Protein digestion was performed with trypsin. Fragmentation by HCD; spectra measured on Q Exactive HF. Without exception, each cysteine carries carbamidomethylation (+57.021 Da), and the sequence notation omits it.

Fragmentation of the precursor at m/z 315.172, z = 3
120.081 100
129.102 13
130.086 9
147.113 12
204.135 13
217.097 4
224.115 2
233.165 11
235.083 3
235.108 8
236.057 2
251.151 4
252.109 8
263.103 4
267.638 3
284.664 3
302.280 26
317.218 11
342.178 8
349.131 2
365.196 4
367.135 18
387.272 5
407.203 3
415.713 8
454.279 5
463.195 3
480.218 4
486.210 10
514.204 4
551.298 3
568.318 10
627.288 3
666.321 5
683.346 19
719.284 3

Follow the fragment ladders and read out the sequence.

Precursor neutral mass is 942.494 Da (m/z 315.172, charge state 3+).

y series, read from the C-terminus, starting from water plus a proton (19.018):
y1 147.113: +128.095 = K
y2 204.135: +57.022 = G
y3 317.218: +113.083 = L/I
y4 454.279: +137.061 = H
y5 568.318: +114.039 = N
y6 683.346: +115.028 = D
Subtracting the last y ion from MH+: 260.16 = maybe F + L/I; order not shown

The steps fix [260.16]DNHLGK, where a mass stands for residues that they leave open. Each L may be isoleucine.

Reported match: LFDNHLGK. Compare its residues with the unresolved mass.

260.16: LF, 260.152 by calculation
Calculated mass 942.492 Da; observed 942.494 Da.

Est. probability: 0.99
Identified fragments: y1 147.113 | y2 204.135 | y3 317.218 | y4 454.279 | y5 568.318 | y5++ 284.664 | y6 683.346 | y6++ 342.178 | y7++ 415.713 | b5 627.288 | y1-H2O 129.102 | y1-NH3 130.086 | y5-NH3 551.298 | y6-NH3 666.321 | y7-NH3++ 407.203 | a2 233.165 | int(NH-CO) 224.115 | int(FD-CO) 235.108 | int(HL) 251.151 | int(NH) 252.109 | int(FD) 263.103 | int(NHL) 365.196 | int(DNH) 367.135 | int(DNHL) 480.218 | int(FDNH) 514.204 | imm. F 120.081